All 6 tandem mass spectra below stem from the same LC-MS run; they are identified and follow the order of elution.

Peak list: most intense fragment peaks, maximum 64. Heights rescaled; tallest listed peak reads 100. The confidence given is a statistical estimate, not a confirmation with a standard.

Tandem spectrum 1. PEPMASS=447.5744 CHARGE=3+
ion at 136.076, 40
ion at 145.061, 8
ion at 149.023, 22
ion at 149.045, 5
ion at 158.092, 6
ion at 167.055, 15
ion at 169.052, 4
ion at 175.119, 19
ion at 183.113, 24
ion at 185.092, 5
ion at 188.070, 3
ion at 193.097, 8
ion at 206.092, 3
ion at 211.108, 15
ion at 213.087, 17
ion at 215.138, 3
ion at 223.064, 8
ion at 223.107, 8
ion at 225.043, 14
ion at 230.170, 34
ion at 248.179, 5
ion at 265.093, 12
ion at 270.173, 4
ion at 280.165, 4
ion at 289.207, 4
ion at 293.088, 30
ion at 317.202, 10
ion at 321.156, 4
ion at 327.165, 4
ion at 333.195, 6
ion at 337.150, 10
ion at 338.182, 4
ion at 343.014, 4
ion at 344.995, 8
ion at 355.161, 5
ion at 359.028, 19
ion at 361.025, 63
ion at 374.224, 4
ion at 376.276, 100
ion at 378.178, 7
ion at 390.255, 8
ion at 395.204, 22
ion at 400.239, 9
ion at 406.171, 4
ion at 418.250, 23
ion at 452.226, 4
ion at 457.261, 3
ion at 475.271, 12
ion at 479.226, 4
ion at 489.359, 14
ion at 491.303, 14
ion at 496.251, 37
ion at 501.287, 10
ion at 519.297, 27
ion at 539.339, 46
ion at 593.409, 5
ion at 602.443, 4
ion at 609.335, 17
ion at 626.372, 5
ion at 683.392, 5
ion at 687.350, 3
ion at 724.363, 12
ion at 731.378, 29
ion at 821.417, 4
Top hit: (tmt)-STTPDITGYR selected as M+1
P(correct): 0.99
Calculated mass: 1338.6982 Da | Share of listed intensity explained: 39% | Protein match: Fibronectin (FN1, P02751) | Residues the ladder does not order: none
Peak identities:
y1 175.119
y2 338.182
y3 395.204
y4 496.251
y5 609.335
y6 724.363
y7 821.417
b1 317.202
b2 418.250
b3 519.297
b5 731.378
y1-NH3 158.092
y2-NH3 321.156
y3-NH3 378.178
y4-NH3 479.226
b2-H2O 400.239
b3-H2O 501.287
a1 289.207
a2 390.255
a3 491.303
Y immonium 136.076
cleaved tag 230.170

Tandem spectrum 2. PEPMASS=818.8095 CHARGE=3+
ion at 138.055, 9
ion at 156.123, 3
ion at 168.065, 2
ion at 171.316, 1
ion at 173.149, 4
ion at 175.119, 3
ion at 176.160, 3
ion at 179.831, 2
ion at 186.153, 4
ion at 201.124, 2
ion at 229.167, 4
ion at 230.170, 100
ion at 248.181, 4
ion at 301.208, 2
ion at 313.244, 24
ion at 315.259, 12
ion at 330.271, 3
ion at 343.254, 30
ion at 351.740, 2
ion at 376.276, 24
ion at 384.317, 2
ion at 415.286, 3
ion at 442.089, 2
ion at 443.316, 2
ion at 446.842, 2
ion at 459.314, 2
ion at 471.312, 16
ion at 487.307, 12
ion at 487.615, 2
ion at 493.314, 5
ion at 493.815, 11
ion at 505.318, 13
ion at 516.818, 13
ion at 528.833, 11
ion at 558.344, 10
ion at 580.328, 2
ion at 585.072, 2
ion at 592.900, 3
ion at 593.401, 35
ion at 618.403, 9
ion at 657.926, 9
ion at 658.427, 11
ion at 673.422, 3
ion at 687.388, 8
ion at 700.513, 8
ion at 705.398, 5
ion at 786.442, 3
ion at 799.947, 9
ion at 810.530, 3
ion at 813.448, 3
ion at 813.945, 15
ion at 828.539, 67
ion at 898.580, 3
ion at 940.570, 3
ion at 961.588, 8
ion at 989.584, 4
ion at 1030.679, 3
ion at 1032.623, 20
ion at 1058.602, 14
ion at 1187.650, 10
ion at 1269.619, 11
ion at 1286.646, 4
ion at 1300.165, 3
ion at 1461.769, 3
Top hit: (tmt)-LK(tmt)EC(cam)C(triox)EK(tmt)PLLEK(tmt)
P(correct): 0.90
Calculated mass: 2453.4045 Da | Share of listed intensity explained: 60% | Protein match: Albumin (ALB, P02768) | Residues the ladder does not order: P8-L9
Peak identities:
y1 376.276
y2 505.318
y3 618.403
y5 828.539
y6++ 593.401
y7++ 657.926
b1 343.254
b2 700.513
b3++ 415.286
b4 989.584
b6 1269.619
b7++ 813.945
y2-H2O 487.307
y5-H2O 810.530
a1 315.259
a4 961.588
cleaved tag 230.170
y7++ M+1 658.427

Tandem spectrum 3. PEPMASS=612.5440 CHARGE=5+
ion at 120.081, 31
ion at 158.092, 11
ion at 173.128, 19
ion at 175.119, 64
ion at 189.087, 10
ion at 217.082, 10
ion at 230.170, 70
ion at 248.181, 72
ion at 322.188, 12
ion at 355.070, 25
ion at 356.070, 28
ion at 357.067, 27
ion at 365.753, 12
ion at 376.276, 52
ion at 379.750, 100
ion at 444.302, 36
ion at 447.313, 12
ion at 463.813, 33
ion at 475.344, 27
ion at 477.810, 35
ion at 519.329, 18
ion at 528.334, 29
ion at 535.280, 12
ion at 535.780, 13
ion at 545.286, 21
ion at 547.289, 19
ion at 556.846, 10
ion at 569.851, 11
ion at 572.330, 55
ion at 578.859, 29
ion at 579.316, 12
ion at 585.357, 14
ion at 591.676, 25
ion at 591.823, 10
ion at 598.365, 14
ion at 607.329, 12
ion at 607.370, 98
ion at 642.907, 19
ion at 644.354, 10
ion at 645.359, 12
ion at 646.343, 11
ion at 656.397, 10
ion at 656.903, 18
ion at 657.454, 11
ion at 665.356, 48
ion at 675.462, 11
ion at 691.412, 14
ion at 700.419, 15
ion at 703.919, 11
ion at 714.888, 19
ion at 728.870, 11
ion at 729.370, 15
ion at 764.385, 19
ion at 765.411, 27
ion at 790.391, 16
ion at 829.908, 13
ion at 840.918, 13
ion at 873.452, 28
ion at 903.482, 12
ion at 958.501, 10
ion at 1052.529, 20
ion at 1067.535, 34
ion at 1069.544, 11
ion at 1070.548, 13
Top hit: (tmt)-NGK(tmt)PVTTGVSETVFLPREDHLFR selected as M+1
P(correct): 0.99
Calculated mass: 3056.6813 Da | Share of listed intensity explained: 54% | Protein match: HLA class II histocompatibility antigen, DR alpha chain (HLA-DRA, P01903) | Residues the ladder does not order: N1-K3, P4-V5, P16-D19, H20-L21
Peak identities:
y1 175.119
y2 322.188
y4 572.330
y8 1069.544
y8++ 535.280
y9++ 591.823
y10++ 665.356
y11++ 714.888
y12++ 765.411
y14++ 873.452
b3++ 379.750
b5++ 477.810
b6++ 528.334
b7++ 578.859
b8++ 607.370
b9++ 656.903
b10++ 700.419
y1-NH3 158.092
b6-H2O++ 519.329
b7-H2O++ 569.851
b8-H2O++ 598.365
b10-H2O++ 691.412
int. SE-CO 189.087
int. SE 217.082
F immonium 120.081
cleaved tag 230.170
y8++ M+1 535.780
y8 M+1 1070.548

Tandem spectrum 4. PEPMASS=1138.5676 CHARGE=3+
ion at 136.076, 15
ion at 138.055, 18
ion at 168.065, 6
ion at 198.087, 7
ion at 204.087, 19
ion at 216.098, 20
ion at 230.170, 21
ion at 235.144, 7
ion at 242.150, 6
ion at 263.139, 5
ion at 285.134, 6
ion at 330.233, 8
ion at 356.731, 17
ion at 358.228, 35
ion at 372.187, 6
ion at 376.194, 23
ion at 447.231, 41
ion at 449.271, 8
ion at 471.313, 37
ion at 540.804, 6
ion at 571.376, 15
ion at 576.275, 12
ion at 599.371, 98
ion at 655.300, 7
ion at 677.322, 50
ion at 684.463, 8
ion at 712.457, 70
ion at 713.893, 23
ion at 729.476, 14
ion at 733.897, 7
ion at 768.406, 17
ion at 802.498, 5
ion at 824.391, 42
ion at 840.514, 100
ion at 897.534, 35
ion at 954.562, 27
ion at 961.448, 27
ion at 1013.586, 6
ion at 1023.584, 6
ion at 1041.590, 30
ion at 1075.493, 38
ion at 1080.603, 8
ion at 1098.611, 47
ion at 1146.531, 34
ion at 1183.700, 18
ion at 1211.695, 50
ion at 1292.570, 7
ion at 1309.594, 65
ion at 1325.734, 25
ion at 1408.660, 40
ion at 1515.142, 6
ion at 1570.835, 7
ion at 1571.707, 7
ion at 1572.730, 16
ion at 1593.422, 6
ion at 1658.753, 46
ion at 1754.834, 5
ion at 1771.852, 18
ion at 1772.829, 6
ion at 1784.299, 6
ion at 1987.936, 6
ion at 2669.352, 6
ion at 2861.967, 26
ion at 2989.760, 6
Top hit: (tmt)-QLQLQGGSGLNTGSALSYVYANHFTEAGGSR selected as M+1
P(correct): 0.90
Calculated mass: 3411.7010 Da | Share of listed intensity explained: 83% | Protein match: Collagen alpha-3(VI) chain (COL6A3, P12111) | Residues the ladder does not order: T12-S14, S17-Y18, G28-R31
Peak identities:
y4 376.194
y5 447.231
y6 576.275
y7 677.322
y8 824.391
y9 961.448
y10 1075.493
y11 1146.531
y12 1309.594
y12++ 655.300
y13 1408.660
y15 1658.753
y16 1771.852
b1 358.228
b2 471.313
b3 599.371
b4 712.457
b5 840.514
b6 897.534
b7 954.562
b8 1041.590
b9 1098.611
b10 1211.695
b11 1325.734
b14 1570.835
y12-NH3 1292.570
b8-H2O 1023.584
b9-H2O 1080.603
a1 330.233
a3 571.376
a4 684.463
a10 1183.700
int. NT-H2O 198.087
int. NT 216.098
int. YV-CO 235.144
int. LQ 242.150
int. YV 263.139
int. HF 285.134
int. SGLN 372.187
Y immonium 136.076
cleaved tag 230.170

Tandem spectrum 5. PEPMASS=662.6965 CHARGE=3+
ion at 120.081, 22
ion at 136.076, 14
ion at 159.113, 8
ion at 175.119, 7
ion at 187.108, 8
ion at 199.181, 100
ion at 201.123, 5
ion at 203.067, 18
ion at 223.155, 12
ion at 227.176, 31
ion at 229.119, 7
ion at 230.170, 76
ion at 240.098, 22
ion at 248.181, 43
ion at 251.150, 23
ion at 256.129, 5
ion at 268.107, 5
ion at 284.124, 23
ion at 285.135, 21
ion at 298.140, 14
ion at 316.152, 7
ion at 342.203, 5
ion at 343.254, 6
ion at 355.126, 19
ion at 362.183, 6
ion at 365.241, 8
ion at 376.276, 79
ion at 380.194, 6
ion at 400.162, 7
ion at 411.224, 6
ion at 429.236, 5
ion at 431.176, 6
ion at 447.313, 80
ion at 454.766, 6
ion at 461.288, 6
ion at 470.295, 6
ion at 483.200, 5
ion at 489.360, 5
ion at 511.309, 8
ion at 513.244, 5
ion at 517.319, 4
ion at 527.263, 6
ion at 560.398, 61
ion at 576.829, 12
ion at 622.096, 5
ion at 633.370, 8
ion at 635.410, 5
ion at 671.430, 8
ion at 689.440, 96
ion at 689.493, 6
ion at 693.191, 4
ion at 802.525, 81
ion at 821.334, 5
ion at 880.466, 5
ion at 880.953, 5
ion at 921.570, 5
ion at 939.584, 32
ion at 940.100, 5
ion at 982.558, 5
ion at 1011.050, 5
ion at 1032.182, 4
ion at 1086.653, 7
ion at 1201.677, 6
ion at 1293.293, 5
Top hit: LLDSVEQDFHLEIAK(tmt)
P(correct): 0.99
Calculated mass: 1985.0672 Da | Share of listed intensity explained: 78% | Protein match: Twinfilin-2 (TWF2, Q6IBS0) | Residues the ladder does not order: V5-Q7
Peak identities:
y1 376.276
y2 447.313
y3 560.398
y4 689.440
y5 802.525
y6 939.584
y6++ 470.295
y7 1086.653
y8 1201.677
y13++ 880.466
b2 227.176
b3 342.203
b4 429.236
y4-H2O 671.430
y6-H2O 921.570
y6-H2O++ 461.288
b4-H2O 411.224
a2 199.181
int. SV-CO 159.113
int. SV 187.108
int. LD-CO 201.123
int. DS 203.067
int. HL-CO 223.155
int. LD 229.119
int. HL 251.150
int. FH 285.135
int. LDS-H2O 298.140
int. LDS 316.152
int. HLE-H2O 362.183
int. HLE 380.194
int. DFH 400.162
int. DSVE 431.176
int. DFHL 513.244
int. FHLE 527.263
F immonium 120.081
cleaved tag 230.170

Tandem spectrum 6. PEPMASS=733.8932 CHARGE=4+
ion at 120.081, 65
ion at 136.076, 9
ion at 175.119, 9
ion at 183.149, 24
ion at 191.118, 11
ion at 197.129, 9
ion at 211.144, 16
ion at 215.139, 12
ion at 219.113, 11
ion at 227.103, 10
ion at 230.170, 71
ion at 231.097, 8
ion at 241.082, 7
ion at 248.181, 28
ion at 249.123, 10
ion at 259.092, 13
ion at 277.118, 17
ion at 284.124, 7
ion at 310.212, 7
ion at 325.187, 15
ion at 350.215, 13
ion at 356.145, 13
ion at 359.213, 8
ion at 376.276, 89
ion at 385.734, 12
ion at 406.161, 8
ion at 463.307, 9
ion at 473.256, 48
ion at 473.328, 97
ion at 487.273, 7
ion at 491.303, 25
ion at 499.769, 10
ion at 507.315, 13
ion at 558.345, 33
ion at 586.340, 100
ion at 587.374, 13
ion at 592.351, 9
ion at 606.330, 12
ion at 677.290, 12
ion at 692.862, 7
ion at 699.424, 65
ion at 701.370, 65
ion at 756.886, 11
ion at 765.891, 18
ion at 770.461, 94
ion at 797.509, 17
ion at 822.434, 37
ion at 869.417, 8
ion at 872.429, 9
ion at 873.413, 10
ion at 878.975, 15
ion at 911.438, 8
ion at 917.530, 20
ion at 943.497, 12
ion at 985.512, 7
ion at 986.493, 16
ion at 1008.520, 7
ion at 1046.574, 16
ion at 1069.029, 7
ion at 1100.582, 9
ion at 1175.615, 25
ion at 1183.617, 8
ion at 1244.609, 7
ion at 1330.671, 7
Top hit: (tmt)-ENIIAFEEIIEPYRLHEDDK(tmt) selected as M+1
P(correct): 0.99
Calculated mass: 2930.5431 Da | Share of listed intensity explained: 69% | Protein match: Solute carrier family 12 member 2 (SLC12A2, P55011) | Residues the ladder does not order: P12-R14, H16-E17
Peak identities:
y1 376.276
y2 491.303
y3 606.330
y5 872.429
y6 985.512
y9++ 701.370
y10++ 765.891
y11++ 822.434
y12++ 878.975
y13++ 943.497
b1 359.213
b2 473.256
b3 586.340
b4 699.424
b5 770.461
b6 917.530
b7 1046.574
b8 1175.615
y9-NH3++ 692.862
y10-H2O++ 756.886
a3 558.345
int. AF-CO 191.118
int. AF 219.113
int. EP 227.103
int. EE-CO 231.097
int. EE-H2O 241.082
int. FE-CO 249.123
int. EE 259.092
int. FE 277.118
int. FEE 406.161
F immonium 120.081
Y immonium 136.076
cleaved tag 230.170

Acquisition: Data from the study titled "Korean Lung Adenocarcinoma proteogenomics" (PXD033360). Source species: Homo sapiens. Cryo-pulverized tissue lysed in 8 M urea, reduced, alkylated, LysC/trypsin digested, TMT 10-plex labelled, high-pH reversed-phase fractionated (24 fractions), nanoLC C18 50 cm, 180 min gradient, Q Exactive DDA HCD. The sample: material: lung tissue; clinical group: never-smoker lung adenocarcinoma without EGFR or ALK alteration; extract: tryptic peptides, high-pH reversed-phase fraction, global proteome; fraction: 5. Protease: trypsin. For these measurements the instrument was Q Exactive and fragmentation was done by HCD.